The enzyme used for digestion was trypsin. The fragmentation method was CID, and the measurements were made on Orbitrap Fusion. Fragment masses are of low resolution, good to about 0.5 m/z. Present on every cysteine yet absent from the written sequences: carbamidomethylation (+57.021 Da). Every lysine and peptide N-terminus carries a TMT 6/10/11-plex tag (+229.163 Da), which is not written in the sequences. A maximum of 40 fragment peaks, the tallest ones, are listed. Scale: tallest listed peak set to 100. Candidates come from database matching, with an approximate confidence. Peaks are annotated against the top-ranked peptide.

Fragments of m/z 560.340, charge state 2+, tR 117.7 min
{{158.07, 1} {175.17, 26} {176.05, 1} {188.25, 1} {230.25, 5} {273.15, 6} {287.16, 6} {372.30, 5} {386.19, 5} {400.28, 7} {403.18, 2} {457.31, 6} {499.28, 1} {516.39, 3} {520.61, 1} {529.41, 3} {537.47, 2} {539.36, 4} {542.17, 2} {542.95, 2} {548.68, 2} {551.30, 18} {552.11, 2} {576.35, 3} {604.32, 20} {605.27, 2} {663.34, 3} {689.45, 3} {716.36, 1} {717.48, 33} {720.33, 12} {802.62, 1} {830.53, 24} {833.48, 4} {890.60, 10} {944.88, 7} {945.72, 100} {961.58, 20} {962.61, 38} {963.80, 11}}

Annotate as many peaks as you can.
ion	m/z
y1	175.17
y4	516.39
y5	663.34
y6	720.33
y7	833.48
b1	287.16
b2	400.28
b3	457.31
b4	604.32
b5	717.48
b6	830.53
b7	945.72
y2-17	273.15
y3-17	386.19
a2	372.30
a4	576.35
a5	689.45
prec-18^2	551.30
b4 isotope	605.27

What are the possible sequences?
GLGFLLDR
ID confidence: 99%

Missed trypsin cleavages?
The peptide contains none.

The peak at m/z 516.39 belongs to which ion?
The peak at m/z 516.39 is the ion y4, which here means the last 4 residues (LLDR), charge 1+.

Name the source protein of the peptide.
Phosphatidylethanolamine N-methyltransferase (PAPYR_4904, A0ABQ8UNN4), residues 76 to 83; it is shared, with other genes numbering 1.